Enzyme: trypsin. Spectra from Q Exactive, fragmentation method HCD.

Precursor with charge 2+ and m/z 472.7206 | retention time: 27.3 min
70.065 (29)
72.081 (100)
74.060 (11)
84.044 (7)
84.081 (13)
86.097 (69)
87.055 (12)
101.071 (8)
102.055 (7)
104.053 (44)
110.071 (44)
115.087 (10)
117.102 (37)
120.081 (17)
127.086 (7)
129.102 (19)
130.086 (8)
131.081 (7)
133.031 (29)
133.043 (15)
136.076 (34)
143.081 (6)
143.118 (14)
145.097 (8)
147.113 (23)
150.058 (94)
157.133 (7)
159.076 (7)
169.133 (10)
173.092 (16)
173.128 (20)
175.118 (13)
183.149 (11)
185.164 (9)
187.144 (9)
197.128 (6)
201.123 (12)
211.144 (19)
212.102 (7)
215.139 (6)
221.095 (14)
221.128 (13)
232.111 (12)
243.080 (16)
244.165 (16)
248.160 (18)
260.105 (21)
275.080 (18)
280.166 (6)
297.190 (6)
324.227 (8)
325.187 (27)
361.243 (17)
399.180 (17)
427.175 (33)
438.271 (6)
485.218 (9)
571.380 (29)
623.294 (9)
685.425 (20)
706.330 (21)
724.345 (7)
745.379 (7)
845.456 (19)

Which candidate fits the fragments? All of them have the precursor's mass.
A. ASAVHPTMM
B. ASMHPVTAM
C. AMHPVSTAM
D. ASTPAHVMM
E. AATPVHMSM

Option B: ASMHPVTAM.

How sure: 99%
Ion assignments:
| m/z | ion |
|---|---|
| 150.058 | y1 |
| 221.095 | y2 |
| 159.076 | b2 |
| 427.175 | b4 |
| 623.294 | b6 |
| 724.345 | b7 |
| 706.330 | b7-H2O |
| 131.081 | a2 |
| 399.180 | a4 |
| 70.065 | imm. P |
| 72.081 | imm. V |
| 74.060 | imm. T |
| 104.053 | imm. M |
| 110.071 | imm. H |